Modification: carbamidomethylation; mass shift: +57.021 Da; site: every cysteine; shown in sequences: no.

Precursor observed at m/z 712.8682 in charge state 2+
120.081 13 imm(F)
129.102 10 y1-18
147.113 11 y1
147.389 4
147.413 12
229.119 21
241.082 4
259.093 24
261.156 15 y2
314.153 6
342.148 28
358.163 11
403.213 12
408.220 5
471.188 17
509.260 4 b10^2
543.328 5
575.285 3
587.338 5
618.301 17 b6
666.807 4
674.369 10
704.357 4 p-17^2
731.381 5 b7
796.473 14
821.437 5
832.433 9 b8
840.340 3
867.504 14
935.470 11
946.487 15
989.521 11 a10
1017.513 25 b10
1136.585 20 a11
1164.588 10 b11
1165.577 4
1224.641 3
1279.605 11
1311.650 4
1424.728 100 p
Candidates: {"RAAFGDITNAFNK": "near certain"}
Molecular formula: C63H97N19O19
Precursor mass error: +0.7 ppm
Explained intensity: 50%
Measured neutral mass: 1423.722 Da
Order not shown by the fragments: R1-D6, N9-A10

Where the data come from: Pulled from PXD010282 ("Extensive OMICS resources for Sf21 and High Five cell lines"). Organisms in this study: Spodoptera frugiperda and Trichoplusia ni. Protease for the digest: trypsin. Processing: isotope clusters collapsed and converted to charge 1; other peaks left as measured.